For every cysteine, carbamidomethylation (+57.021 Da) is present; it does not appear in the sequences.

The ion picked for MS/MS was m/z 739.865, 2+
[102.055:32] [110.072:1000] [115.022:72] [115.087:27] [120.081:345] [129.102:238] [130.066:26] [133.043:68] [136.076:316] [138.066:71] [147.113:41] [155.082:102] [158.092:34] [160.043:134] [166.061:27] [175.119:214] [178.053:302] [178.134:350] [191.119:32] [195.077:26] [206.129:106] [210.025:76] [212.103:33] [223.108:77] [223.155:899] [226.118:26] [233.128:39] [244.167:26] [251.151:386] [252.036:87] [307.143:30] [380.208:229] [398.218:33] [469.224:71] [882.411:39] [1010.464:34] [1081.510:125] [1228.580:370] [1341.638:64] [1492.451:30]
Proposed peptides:
1. HIFAQNVAEYMR (almost certain)
Modified residues: none
Chemical formula: C66H99N19O18S
Bond coverage: 6 of 11
Precursor neutral mass: 1477.715 Da
Matched peaks: {"102.055": "immonium E", "110.072": "immonium H", "120.081": "immonium F", "136.076": "immonium Y", "158.092": "y(1)-NH3+", "175.119": "y(1)+", "223.155": "a(2)+", "251.151": "b(2)+", "380.208": "b(3)-H2O+", "398.218": "b(3)+", "469.224": "y(3)+", "882.411": "y(7)+", "1010.464": "y(8)+", "1081.510": "y(9)+", "1228.580": "y(10)+"}

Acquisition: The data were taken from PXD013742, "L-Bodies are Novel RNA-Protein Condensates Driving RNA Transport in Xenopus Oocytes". The sample was prepared from Xenopus laevis. The sample: material: oocyte lysate, cross-linked, size-exclusion void-volume fractions; time: stage II oocyte. The peptides come from proteins digested with trypsin. Instrument | Q Exactive.